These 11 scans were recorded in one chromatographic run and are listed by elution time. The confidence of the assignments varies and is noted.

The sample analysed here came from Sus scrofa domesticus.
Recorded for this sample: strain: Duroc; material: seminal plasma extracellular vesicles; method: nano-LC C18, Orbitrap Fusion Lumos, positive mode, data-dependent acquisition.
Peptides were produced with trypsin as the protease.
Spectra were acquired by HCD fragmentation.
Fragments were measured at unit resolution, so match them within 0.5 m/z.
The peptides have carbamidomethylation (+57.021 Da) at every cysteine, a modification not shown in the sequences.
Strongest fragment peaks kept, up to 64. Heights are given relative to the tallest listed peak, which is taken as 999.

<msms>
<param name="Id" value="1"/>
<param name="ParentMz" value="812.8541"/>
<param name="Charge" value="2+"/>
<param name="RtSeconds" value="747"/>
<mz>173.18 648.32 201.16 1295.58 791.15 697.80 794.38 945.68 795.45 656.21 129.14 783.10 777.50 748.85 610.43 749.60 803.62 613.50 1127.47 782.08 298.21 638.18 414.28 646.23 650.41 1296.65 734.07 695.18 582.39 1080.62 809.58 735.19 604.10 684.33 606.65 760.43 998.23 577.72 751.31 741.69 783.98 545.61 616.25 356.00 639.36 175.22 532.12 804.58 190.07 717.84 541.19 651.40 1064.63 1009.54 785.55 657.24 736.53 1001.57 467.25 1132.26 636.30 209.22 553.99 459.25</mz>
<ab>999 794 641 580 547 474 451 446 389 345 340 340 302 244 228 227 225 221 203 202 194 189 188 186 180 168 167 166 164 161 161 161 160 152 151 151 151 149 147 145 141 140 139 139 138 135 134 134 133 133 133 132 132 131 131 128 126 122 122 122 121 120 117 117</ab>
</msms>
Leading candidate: SLEPAENTHGGGGGGGGGGG
Estimated confidence: 0.99
Formula: C63H97N23O28
Assigned peaks: a2 at 173.18; y3 at 190.07; b2 at 201.16; y9 at 532.12; y11 at 646.23; y17 2+ at 648.32; y15 at 1127.47; y17 at 1295.58; y17 M+1 at 1296.65

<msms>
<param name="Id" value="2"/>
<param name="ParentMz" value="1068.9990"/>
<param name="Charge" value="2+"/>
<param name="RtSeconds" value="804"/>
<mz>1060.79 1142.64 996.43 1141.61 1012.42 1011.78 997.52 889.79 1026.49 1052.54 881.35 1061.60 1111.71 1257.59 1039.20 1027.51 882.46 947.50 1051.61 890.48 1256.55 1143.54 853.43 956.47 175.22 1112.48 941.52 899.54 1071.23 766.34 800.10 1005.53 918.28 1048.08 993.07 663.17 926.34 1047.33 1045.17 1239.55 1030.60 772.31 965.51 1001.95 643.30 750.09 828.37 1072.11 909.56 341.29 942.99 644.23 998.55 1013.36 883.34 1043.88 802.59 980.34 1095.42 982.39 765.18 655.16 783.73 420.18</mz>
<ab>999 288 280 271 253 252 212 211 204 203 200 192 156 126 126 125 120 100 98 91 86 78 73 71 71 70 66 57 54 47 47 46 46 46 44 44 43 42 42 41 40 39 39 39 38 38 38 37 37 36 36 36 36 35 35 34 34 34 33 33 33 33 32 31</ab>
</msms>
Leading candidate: DENKRTHN(deam)DIIHNENMR
Estimated confidence: 0.98
Formula: C85H137N31O32S
Assigned peaks: y1 at 175.22; b3-H2O at 341.29; y3 at 420.18; b5 at 643.30; y5 at 663.17; a7 at 853.43; b7 at 881.35; b7 M+1 at 882.46; y14 2+ at 889.79; b8 at 996.43; b8 M+1 at 997.52; y16 2+ at 1011.78; y8 at 1026.49; y8 M+1 at 1027.51; precursor-NH3 2+ at 1060.79; b9 at 1111.71; y9 at 1141.61; y10-NH3 at 1239.55; y10 at 1256.55

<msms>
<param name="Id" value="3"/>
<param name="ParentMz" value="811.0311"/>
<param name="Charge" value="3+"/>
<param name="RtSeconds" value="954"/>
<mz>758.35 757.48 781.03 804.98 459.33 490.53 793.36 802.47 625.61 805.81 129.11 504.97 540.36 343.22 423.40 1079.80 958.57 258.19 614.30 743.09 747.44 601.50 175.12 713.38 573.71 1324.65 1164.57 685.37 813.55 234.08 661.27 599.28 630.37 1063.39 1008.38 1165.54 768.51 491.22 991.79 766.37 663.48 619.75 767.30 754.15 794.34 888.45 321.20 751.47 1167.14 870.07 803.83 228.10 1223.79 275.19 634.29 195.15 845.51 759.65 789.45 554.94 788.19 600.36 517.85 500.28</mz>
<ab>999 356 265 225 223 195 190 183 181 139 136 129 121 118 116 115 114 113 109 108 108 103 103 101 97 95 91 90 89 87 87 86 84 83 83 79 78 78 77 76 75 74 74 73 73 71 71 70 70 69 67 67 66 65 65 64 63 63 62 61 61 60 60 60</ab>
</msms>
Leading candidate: (fo)-HRHPECYVCTDCGTNLKQK
Estimated confidence: 0.70
Assigned peaks: y1-H2O at 129.11; y2-NH3 at 258.19; y2 at 275.19; b5 2+ at 343.22; b6 2+ or b9 3+ at 423.40; b3 at 459.33; b7 2+ at 504.97; b14 3+ at 601.50; y5 at 630.37; b9 2+ at 634.29; b5 at 685.37; y6-H2O at 713.38; precursor-H2O 3+ at 804.98; b12-H2O 2+ at 813.55; b6 at 845.51; b15 2+ at 958.57; b7 at 1008.38; y9 at 1063.39; y10 at 1164.57; y10 M+1 at 1165.54; y11 at 1324.65

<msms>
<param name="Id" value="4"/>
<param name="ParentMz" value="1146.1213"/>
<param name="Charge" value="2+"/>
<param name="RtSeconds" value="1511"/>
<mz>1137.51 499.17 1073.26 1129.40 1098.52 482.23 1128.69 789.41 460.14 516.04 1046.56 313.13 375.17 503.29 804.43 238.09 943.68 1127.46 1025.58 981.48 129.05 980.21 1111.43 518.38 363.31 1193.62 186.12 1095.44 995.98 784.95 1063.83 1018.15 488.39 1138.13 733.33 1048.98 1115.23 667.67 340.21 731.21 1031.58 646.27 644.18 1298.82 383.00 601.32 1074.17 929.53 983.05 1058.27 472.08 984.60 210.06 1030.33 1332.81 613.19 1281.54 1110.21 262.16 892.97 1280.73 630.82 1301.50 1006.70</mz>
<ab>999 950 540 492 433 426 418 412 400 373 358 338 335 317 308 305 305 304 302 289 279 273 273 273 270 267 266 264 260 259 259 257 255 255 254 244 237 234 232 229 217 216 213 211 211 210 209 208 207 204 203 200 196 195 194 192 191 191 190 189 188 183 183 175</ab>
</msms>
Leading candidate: IKAFLASPEHVNRPIN(deam)GNGKQ
Estimated confidence: 0.65
Not ruled out: IKAFLASPEHVN(deam)RPINGNGKQ (0.20); IKAFLASPEHVNRPINGN(deam)GKQ (0.10)
Assigned peaks, taking the likeliest candidate: y1-H2O at 129.05; b3 at 313.13; b4 at 460.14; y5 at 503.29; b6 at 644.18; y7 or b7 at 731.21; a9 at 929.53; y9 at 984.60; y19 2+ at 1025.58; b20 2+ at 1073.26; y10 at 1098.52; precursor-H2O 2+ at 1137.51; b11 at 1193.62

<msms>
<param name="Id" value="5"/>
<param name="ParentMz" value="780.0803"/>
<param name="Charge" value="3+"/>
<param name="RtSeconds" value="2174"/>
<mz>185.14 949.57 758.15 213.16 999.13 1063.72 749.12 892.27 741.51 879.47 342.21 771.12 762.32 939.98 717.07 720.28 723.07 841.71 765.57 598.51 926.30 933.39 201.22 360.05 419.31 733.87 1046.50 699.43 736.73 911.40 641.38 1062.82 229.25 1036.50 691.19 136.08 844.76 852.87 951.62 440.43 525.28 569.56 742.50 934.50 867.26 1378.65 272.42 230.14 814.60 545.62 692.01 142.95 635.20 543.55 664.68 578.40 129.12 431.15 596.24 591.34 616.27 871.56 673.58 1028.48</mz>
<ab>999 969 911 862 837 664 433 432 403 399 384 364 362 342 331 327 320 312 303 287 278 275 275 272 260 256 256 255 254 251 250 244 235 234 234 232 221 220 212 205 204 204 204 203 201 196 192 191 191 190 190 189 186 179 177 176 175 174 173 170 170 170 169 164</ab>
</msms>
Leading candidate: IVEVN(deam)GVCVEGKQHGDVVSAIK
Estimated confidence: 0.80
Assigned peaks: y1-H2O at 129.12; a2 at 185.14; b2 at 213.16; b3 at 342.21; y11 2+ at 591.34; b6-NH3 at 596.24; y6 at 616.27; b18 3+ at 641.38; y14 2+ at 733.87; b16-H2O 2+ at 852.87; y17 2+ at 892.27; b17 2+ at 911.40; y18 2+ at 949.57; y19 2+ at 999.13; y10-NH3 at 1036.50; y20 2+ at 1063.72

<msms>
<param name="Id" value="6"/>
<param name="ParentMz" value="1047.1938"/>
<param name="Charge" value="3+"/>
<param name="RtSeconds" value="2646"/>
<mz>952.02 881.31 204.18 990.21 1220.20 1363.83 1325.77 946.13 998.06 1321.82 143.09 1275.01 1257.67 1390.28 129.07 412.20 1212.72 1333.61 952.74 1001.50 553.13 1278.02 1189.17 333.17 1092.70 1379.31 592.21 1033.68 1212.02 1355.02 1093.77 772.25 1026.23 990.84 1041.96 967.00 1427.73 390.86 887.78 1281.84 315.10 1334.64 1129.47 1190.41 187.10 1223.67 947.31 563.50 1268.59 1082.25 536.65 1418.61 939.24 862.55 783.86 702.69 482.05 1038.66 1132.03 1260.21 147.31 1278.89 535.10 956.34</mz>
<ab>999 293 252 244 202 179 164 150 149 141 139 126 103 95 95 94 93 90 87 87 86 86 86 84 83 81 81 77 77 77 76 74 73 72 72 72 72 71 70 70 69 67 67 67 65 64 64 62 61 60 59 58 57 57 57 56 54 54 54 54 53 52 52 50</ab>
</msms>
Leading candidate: AVDPDSPAEASGLRAQDRIVEVN(deam)GVCVEGK
Estimated confidence: 0.45
Not ruled out: AVDPDSPAEASGLRAQ(deam)DRIVEVNGVCVEGK (0.25); AVDPDSPAEASGLRAQDRIVEVNGVCVEGK isolated at M+1 (0.15)
Assigned peaks, taking the likeliest candidate: y1-H2O at 129.07; a2 at 143.09; y2-NH3 at 187.10; y2 at 204.18; y3-H2O at 315.10; y3 at 333.17; y5 at 592.21; y16 2+ at 887.78; y27 3+ at 952.02; y21 2+ at 1129.47; b25 2+ at 1275.01; y24 2+ at 1278.02; y25 2+ at 1321.82; y26 2+ at 1379.31; y27 2+ at 1427.73

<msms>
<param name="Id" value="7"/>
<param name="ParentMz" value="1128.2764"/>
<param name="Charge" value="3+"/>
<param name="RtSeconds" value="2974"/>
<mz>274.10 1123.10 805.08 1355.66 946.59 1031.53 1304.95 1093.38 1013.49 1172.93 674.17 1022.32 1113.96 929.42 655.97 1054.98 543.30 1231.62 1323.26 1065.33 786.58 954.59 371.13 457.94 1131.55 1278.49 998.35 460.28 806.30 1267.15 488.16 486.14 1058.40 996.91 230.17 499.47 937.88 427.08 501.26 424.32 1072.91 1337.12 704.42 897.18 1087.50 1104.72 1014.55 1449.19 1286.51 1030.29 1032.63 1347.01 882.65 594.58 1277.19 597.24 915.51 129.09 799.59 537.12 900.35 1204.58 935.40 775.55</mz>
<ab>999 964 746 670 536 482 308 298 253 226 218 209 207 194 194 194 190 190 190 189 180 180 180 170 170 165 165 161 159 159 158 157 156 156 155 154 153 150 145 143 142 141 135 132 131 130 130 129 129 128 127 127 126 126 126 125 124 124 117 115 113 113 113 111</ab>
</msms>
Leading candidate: TKTETITGFQVDAVPAN(deam)GQTPIQRTIKPDVR
Estimated confidence: 0.85
Formula: C147H244N42O49
Assigned peaks: b2 at 230.17; y2 at 274.10; y3-H2O at 371.13; b4 at 460.28; y4 at 486.14; b5-H2O at 543.30; y5-NH3 at 597.24; b6 at 674.17; b7 at 775.55; y14 2+ at 805.08; y17 2+ at 946.59; b24 2+ at 1278.49; y24 2+ at 1304.95; y25 2+ at 1355.66; b27 2+ at 1449.19

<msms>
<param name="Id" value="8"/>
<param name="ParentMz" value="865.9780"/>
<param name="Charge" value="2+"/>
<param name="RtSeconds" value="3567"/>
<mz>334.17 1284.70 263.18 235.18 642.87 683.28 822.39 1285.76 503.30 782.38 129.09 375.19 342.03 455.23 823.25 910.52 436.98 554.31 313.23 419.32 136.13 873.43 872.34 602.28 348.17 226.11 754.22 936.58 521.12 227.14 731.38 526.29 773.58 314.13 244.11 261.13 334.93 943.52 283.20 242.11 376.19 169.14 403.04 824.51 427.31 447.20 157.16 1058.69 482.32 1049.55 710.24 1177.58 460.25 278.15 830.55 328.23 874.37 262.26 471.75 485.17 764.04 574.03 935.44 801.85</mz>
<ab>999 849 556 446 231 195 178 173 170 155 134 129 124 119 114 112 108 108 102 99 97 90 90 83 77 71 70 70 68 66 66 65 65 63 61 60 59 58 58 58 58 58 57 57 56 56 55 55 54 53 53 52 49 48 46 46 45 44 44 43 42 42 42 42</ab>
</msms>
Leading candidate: VYALPEDLVEVKPKM
Estimated confidence: 0.99
Formula: C80H131N17O23S
Assigned peaks: immonium Y at 136.13; a2 at 235.18; y2-NH3 at 261.13; b2 at 263.18; y2 at 278.15; b3 at 334.17; y3 at 375.19; a4 at 419.32; b4 at 447.20; y4 at 503.30; b5-H2O at 526.29; y5 at 602.28; y11 2+ at 642.87; y6 at 731.38; y7 at 830.55; a8 at 873.43; y8 at 943.52; y9 at 1058.69; y11 at 1284.70; y11 M+1 at 1285.76

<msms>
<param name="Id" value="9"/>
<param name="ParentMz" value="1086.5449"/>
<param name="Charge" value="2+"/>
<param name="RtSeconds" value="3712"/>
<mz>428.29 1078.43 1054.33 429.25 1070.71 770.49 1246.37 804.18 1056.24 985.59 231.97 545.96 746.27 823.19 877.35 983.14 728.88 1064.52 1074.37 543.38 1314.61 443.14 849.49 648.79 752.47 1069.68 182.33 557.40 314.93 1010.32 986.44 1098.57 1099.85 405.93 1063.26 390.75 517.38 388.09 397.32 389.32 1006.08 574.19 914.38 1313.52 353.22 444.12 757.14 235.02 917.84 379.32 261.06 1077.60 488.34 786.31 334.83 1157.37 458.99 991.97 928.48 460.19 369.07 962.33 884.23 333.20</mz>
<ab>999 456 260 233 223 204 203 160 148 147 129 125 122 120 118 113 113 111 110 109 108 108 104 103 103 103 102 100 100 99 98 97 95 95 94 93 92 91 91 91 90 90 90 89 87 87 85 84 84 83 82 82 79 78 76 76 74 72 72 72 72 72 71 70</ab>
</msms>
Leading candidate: K(fo)ACADATLSQITNNIDPVGR
Estimated confidence: 0.45
Not ruled out: (fo)-KACADATLSQITNNIDPVGR (0.40)
Assigned peaks, taking the likeliest candidate: y2 at 231.97; b3 at 388.09; y4 at 428.29; y4 M+1 at 429.25; b4 at 458.99; y5 at 543.38; b5-NH3 at 557.40; b5 at 574.19; b7 at 746.27; y7-H2O at 752.47; y7 at 770.49; b9-H2O at 928.48; y9 at 985.59; y9 M+1 at 986.44; b10 at 1074.37; precursor-H2O 2+ at 1077.60; precursor-NH3 2+ at 1078.43; y10 at 1098.57; y12 at 1313.52

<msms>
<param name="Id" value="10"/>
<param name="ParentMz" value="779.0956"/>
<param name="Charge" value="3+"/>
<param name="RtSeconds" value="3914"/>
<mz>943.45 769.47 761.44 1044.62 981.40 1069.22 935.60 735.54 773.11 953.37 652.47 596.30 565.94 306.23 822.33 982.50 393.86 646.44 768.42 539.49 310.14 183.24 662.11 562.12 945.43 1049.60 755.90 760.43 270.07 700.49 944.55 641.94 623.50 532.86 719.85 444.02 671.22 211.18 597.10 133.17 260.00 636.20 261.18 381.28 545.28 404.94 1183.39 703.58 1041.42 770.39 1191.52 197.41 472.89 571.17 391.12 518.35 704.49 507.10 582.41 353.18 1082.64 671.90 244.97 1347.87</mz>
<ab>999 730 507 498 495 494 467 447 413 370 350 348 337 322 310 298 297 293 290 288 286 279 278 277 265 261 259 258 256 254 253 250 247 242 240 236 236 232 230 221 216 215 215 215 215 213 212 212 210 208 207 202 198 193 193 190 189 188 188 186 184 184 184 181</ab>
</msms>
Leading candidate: GGGLPREDAGAPLVTPSLLQMVR isolated at M+1
Estimated confidence: 0.80
Assigned peaks: b13 2+ at 596.30; y5 at 646.44; precursor-H2O 3+ at 773.11; y8 at 943.45; y8 M+1 at 944.55; b11 at 981.40; b11 M+1 at 982.50; y9 at 1044.62; b13 at 1191.52

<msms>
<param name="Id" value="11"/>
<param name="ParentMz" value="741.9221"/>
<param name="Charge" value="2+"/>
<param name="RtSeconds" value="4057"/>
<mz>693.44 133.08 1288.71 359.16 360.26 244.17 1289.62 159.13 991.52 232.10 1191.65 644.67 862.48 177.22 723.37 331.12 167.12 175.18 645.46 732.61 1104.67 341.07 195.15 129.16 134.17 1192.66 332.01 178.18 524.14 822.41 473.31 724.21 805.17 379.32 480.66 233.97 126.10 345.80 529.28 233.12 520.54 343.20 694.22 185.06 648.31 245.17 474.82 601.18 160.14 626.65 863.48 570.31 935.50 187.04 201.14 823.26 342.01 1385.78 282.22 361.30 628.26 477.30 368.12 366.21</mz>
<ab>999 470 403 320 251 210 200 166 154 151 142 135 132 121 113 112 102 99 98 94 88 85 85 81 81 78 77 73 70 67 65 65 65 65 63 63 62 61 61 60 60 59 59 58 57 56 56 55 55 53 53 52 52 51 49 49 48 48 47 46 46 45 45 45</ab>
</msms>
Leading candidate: PPPSIELTNFLVR
Estimated confidence: 0.99
Formula: C69H111N17O19
Assigned peaks: a2 at 167.12; y1 at 175.18; b2-H2O at 177.22; b2 at 195.15; y6-H2O 2+ at 366.21; b4 at 379.32; y5 at 648.31; y12 2+ at 693.44; y7 at 862.48; y7 M+1 at 863.48; y8 at 991.52; y9 at 1104.67; y10 at 1191.65; y11 at 1288.71; y11 M+1 at 1289.62; y12 at 1385.78